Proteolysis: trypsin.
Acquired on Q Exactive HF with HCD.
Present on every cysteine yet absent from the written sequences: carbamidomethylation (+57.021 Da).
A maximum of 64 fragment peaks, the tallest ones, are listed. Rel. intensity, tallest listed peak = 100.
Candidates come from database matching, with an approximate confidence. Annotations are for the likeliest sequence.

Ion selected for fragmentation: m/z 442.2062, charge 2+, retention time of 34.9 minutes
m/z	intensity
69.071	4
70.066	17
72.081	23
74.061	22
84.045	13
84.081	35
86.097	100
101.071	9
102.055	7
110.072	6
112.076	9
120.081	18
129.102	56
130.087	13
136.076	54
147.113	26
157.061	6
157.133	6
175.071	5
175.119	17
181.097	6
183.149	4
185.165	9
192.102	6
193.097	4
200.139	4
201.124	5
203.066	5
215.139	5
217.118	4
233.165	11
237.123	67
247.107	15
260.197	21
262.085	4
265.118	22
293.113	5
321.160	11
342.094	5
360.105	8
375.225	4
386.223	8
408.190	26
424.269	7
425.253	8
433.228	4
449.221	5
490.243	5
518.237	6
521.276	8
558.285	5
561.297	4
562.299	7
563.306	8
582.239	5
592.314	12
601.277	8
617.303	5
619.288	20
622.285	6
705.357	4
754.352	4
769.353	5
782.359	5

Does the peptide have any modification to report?
Yes, this peptide carries deamidation on N4.

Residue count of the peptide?
Peptide length = 7 residues.

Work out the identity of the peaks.
y(1) = 147.113; y(2) = 260.197; y(3) = 375.225; y(5) = 619.288; y(6) = 782.359; b(2) = 265.118; y(1)-H2O = 129.102; y(1)-NH3 = 130.087; y(5)-H2O = 601.277; b(2)-H2O = 247.107; a(1) = 74.061; a(2) = 237.123; internal YE = 293.113; internal EN[+0.9840]D-H2O = 342.094; internal EN[+0.9840]D = 360.105; immonium E-H2O = 84.045; immonium K-NH3 = 84.081; immonium L/I = 86.097; immonium E = 102.055; immonium Y = 136.076

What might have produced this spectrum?
  TYEN[+0.9840]DLK, probability 98%